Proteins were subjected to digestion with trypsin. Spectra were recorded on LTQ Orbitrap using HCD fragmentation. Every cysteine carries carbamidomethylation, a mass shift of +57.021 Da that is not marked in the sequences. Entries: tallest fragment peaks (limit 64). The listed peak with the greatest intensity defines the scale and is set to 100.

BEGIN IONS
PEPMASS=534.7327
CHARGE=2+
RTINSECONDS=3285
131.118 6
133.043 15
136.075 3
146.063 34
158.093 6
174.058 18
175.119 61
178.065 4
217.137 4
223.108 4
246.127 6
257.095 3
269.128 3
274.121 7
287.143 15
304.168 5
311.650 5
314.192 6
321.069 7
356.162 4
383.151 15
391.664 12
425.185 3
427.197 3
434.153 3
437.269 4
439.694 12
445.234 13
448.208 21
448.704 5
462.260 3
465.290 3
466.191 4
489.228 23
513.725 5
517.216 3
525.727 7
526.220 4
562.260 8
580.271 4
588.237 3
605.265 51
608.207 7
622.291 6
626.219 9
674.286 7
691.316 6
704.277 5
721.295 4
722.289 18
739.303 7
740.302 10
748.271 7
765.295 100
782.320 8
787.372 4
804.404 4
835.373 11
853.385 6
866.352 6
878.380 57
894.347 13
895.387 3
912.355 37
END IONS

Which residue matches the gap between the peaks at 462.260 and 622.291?
Peak-to-peak difference 160.031; matches cysteine (C) with carbamidomethylation, residue mass 160.031.

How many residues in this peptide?
Peptide length = 7 residues.

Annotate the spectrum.
y1 = 175.119, y3 = 462.260, y4 = 622.291, y4^2 = 311.650, y5 = 782.320, y5^2 = 391.664, y6^2 = 448.208, b1 = 174.058, b2 = 287.143, b6 = 894.347, y1-17 = 158.093, y2-17 = 314.192, y3-17 = 445.234, y4-17 = 605.265, y5-17 = 765.295, y5-17^2 = 383.151, y6-17 = 878.380, y6-17^2 = 439.694, a1 = 146.063, a6 = 866.352, prec-18^2 = 525.727, prec-17^2 = 526.220, int LC-28 = 246.127, int LC = 274.121, int CC = 321.069, int LCC = 434.153, int CCMR = 608.207, imm(C(cam)) = 133.043

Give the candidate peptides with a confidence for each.
(+42.01)-MLCCMRR
Confidence in the match: 0.99

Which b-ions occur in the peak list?
b1, b2 and b6.

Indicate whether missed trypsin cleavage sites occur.
The sequence shows 1: after R6.

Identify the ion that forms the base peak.
Identity of m/z 765.295: y5-17 - the last 5 residues (CCMRR), charge 1+ after loss of ammonia.

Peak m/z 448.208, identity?
At m/z 448.208: y6^2, corresponding to the last 6 residues (LCCMRR), charge 2+.